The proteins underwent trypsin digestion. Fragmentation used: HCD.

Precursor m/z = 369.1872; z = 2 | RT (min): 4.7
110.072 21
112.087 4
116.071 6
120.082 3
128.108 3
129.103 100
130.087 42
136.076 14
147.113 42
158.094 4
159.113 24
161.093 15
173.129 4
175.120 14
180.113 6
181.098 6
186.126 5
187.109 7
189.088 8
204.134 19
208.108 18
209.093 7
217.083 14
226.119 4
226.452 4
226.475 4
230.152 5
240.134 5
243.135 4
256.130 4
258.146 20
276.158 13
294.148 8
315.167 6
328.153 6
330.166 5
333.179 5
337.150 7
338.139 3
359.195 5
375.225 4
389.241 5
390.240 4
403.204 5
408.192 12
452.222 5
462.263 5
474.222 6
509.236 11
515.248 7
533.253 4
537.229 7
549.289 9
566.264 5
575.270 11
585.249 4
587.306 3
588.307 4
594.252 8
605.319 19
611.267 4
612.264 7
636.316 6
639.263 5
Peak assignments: y1 (147.113), y2 (276.158), y3 (375.225), y4 (462.263), y5 (549.289), y6 (636.316), b2 (189.088), y1-H2O (129.103), y1-NH3 (130.087), y2-H2O (258.146), a2 (161.093)
Candidate sequences: {"TSSSVEK": "99%"}
Elemental formula: C29H52N8O14 | Theoretical neutral mass: 736.3603 Da | Matched intensity: 40% | Precursor neutral mass: 736.360 Da | Order taken from the database: none